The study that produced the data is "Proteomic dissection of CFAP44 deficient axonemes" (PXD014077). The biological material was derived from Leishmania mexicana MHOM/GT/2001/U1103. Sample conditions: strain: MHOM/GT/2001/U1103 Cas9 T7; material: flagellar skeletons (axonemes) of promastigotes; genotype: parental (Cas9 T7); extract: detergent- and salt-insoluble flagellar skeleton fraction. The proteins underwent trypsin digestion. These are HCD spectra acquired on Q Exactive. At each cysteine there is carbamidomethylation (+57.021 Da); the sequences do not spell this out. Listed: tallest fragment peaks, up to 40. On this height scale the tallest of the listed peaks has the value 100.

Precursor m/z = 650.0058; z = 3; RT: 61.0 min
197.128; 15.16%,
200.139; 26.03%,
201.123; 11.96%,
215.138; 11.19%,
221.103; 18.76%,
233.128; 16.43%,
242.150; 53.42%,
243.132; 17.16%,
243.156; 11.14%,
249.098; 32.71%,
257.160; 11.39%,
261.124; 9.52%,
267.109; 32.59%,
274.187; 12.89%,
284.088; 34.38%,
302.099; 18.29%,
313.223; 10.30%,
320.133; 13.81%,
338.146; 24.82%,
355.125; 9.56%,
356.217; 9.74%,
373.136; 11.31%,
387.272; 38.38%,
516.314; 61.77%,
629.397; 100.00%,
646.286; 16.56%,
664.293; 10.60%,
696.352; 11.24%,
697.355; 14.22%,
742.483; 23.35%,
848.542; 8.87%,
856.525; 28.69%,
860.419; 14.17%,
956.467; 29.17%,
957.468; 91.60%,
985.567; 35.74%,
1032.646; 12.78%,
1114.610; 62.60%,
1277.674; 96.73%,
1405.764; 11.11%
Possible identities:
* AVEGDAKYEENILELVR | secure, 99%
Theoretical neutral mass: 1946.9949 Da | Share of listed intensity explained: 57% | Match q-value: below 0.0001 | Protein's organism: Leishmania mexicana | Measured neutral mass: 1946.996 Da
Peak labels:
* 200.139 = internal AK
* 215.138 = internal LE-CO
* 243.132 = internal LE
* 257.160 = y2-NH3
* 274.187 = y2
* 284.088 = internal EGD-H2O
* 302.099 = internal EGD
* 355.125 = internal EEN-H2O
* 356.217 = internal ILE
* 373.136 = internal EEN
* 387.272 = y3
* 516.314 = y4
* 629.397 = y5
* 742.483 = y6
* 856.525 = y7
* 985.567 = y8
* 1114.610 = y9
* 1277.674 = y10
* 1405.764 = y11